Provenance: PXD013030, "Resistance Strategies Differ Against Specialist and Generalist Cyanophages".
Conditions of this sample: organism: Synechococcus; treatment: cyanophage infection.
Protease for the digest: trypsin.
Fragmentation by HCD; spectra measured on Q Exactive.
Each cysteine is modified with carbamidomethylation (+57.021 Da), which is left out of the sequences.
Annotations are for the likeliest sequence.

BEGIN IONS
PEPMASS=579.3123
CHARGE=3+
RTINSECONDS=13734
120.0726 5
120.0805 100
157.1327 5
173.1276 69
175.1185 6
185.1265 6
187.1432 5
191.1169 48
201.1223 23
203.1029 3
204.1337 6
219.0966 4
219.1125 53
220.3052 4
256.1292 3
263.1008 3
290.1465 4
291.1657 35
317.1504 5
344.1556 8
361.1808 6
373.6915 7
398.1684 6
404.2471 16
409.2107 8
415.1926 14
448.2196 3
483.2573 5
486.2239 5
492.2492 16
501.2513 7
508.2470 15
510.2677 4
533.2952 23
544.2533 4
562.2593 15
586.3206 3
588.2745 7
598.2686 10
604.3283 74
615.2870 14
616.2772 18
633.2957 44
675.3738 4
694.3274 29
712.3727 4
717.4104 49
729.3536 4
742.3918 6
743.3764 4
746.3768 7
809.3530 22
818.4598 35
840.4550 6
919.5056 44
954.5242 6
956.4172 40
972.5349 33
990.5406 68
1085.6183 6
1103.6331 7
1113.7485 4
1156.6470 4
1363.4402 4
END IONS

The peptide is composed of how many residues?
18 residues long.

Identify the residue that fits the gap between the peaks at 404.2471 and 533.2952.
The step is 129.0481; glutamate (E) has residue mass 129.0426 and matches it.

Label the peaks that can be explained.
* 204.1337 = y2
* 291.1657 = y3
* 404.2471 = y4
* 533.2952 = y5
* 604.3283 = y6
* 717.4104 = y7
* 818.4598 = y8
* 919.5056 = y9
* 990.5406 = y10
* 1103.6331 = y11
* 219.1125 = b2
* 290.1465 = b3
* 448.2196 = b5
* 562.2593 = b6
* 633.2957 = b7
* 746.3768 = b8
* 586.3206 = y6-H2O
* 972.5349 = y10-H2O
* 1085.6183 = y11-H2O
* 1156.6470 = y12-H2O
* 544.2533 = b6-H2O
* 615.2870 = b7-H2O
* 616.2772 = b7-NH3
* 729.3536 = b8-NH3
* 191.1169 = a2
* 157.1327 = AI-CO internal
* 173.1276 = LS-CO internal
* 185.1265 = AI internal
* 201.1223 = LS internal
* 203.1029 = TT internal
* 344.1556 = AGTN internal
* 120.0805 = F immonium

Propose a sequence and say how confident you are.
FAAGTNAIATTLAELSGK (0.99)

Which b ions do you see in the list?
b2, b3, b5, b6, b7 and b8.

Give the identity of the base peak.
m/z 120.0805 is assigned as F immonium, that is, the immonium ion of phenylalanine.

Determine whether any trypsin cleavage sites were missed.
Missed cleavages: none.

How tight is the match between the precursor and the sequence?
Since the calculated m/z is 579.3123, the error works out to -0.1 ppm.